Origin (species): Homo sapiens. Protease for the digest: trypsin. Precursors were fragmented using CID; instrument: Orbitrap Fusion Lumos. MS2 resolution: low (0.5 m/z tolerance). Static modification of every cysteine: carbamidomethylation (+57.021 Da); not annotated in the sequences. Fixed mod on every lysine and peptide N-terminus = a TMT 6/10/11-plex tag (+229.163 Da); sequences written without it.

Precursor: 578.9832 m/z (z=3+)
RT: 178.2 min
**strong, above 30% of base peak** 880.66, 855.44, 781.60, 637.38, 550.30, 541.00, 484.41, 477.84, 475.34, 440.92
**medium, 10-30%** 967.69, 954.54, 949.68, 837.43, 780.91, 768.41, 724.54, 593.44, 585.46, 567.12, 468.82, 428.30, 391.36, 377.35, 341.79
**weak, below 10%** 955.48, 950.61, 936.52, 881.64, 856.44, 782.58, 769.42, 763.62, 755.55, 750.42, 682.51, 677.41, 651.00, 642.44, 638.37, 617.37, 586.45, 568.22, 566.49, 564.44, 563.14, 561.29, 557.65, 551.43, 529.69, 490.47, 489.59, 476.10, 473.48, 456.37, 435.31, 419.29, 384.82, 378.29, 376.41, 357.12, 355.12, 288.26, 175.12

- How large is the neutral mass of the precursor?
  1733.928 Da, calculated as (m/z − 1.00728) × 3.

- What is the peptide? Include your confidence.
  LLEPVVSMSDM[Oxidation]LR (0.99)

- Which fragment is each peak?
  {"175.12": "y1", "288.26": "y2", "435.31": "y3", "550.30": "y4", "637.38": "y5", "768.41": "y6", "384.82": "y6(2+)", "855.44": "y7", "428.30": "y7(2+)", "954.54": "y8", "477.84": "y8(2+)", "456.37": "b2", "585.46": "b3", "682.51": "b4", "341.79": "b4(2+)", "781.60": "b5", "391.36": "b5(2+)", "880.66": "b6", "440.92": "b6(2+)", "967.69": "b7", "484.41": "b7(2+)", "593.44": "b9(2+)", "651.00": "b10(2+)", "724.54": "b11(2+)", "780.91": "b12(2+)", "750.42": "y6-H2O", "837.43": "y7-H2O", "419.29": "y7-H2O(2+)", "936.52": "y8-H2O", "468.82": "y8-H2O(2+)", "763.62": "b5-H2O", "949.68": "b7-H2O", "475.34": "b7-H2O(2+)", "541.00": "b8-H2O(2+)", "551.43": "y4+i", "586.45": "b3+i", "638.37": "y5+i", "769.42": "y6+i", "782.58": "b5+i", "856.44": "y7+i", "881.64": "b6+i", "950.61": "b7-H2O+i", "955.48": "y8+i"}

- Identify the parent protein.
  Vacuolar protein sorting-associated protein 4B (VPS4B, O75351), residues 404 to 416.

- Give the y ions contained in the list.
  y1, y2, y3, y4, y5, y6, y7 and y8.

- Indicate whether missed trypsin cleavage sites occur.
  No missed cleavages.